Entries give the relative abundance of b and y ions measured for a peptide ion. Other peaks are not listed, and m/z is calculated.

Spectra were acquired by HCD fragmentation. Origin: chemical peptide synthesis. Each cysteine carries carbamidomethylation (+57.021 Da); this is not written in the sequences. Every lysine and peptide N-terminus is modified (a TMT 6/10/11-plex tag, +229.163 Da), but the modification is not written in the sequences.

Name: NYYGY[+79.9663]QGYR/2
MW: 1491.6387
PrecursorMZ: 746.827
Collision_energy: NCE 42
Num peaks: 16
175.119 100 y1
338.182 26 y2
344.213 98 b1
395.204 24 y3
507.276 59 b2
523.262 10 y4
670.340 34 b3
727.361 63 b4
766.292 3 y5
823.313 13 y6
970.391 14 b5
986.377 12 y7
1098.449 5 b6
1149.440 9 y8
1155.471 4 b7
1318.534 5 b8

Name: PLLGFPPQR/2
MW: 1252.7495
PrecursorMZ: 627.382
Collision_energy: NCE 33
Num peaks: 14
175.119 64 y1
303.178 3 y2
400.230 6 y3
440.307 48 b2
497.283 46 y4
553.391 41 b3
610.413 48 b4
644.352 12 y5
701.373 59 y6
757.481 100 b5
814.457 28 y7
854.534 5 b6
927.541 11 y8
1079.645 14 b8

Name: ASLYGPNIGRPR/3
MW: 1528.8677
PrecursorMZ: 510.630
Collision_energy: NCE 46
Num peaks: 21
175.119 28 y1
272.172 30 y2
299.693 4 y5++
301.207 28 b1
356.714 1 y6++
388.239 100 b2
405.241 7 y7++
428.273 2 y3
433.751 8 y8++
485.294 10 y4
501.323 83 b3
515.283 3 y9++
598.378 5 y5
615.341 3 y11++
664.387 28 b4
712.421 5 y6
721.408 32 b5
809.474 4 y7
866.495 8 y8
932.504 3 b7
1029.559 4 y9

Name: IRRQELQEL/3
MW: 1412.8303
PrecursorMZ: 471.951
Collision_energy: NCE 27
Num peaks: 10
132.102 55 y1
261.145 3 y2
328.232 10 b3++
389.203 3 y3
392.261 14 b4++
456.782 65 b5++
502.287 7 y4
513.325 41 b6++
577.354 59 b7++
641.875 100 b8++

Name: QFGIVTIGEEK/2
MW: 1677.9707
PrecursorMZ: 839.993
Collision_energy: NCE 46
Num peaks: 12
358.229 100 b1
376.276 32 y1
505.297 46 b2
562.319 94 b3
634.361 4 y3
675.403 43 b4
691.382 21 y4
774.471 16 b5
804.466 7 y5
875.519 7 b6
905.514 6 y6
1004.583 3 y7

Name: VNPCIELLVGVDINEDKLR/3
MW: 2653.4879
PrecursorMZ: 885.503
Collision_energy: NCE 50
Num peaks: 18
175.119 27 y1
288.203 4 y2
323.234 4 y3++
329.239 41 b1
443.282 100 b2
540.334 6 b3
558.832 2 y7++
645.461 15 y3
700.365 45 b4
760.488 3 y4
813.449 14 b5
889.530 1 y5
942.492 26 b6
1003.573 2 y6
1055.576 4 b7
1116.657 5 y7
1231.684 2 y8
1387.774 2 y10